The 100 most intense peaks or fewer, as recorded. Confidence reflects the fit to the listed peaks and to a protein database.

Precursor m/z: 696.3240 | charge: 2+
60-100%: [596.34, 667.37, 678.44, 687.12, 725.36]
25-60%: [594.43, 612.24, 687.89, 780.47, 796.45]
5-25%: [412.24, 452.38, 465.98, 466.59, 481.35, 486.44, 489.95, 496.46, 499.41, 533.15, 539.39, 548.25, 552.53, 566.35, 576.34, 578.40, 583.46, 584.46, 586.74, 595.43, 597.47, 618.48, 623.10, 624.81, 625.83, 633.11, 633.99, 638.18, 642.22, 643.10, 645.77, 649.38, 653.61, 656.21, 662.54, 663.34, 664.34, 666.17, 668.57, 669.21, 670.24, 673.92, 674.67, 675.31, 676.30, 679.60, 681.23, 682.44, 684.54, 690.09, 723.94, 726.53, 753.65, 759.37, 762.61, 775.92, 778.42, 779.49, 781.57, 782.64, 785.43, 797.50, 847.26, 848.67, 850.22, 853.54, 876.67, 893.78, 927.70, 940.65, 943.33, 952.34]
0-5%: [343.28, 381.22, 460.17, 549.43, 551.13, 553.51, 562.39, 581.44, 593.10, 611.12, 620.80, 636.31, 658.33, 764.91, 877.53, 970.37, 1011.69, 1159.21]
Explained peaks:
381.22,y3
412.24,b5
452.38,y4
539.39,y5
548.25,y11++
578.40,y6-H2O
596.34,y6
597.47,y6 13C
612.24,b7
649.38,y7-H2O
667.37,y7
687.12,p-H2O++
725.36,b8
726.53,b8 13C
778.42,b9-H2O
779.49,b9-NH3
780.47,y8
781.57,y8 13C
796.45,b9
797.50,b9 13C
853.54,b10
Possible peptides:
#1 (pyro)-QGAGDSLIAGSAM(ox)SK, 0.99
Elemental formula: C56H94N16O23S; Calculated mass: 1390.6398 Da; Precursor mass error: -4.6 ppm; Backbone bonds with an ion: 8 of 14; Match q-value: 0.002; Observed mass: 1390.633 Da; Order not fixed by the main ion series: Q1-G4, S6-L7, M13-K15

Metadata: The sample material stems from Homo sapiens. Digestion was done with trypsin. Fragmentation was carried out by CID, with LTQ Orbitrap Velos as the instrument. Fragments were measured at unit resolution, so match them within 0.5 m/z.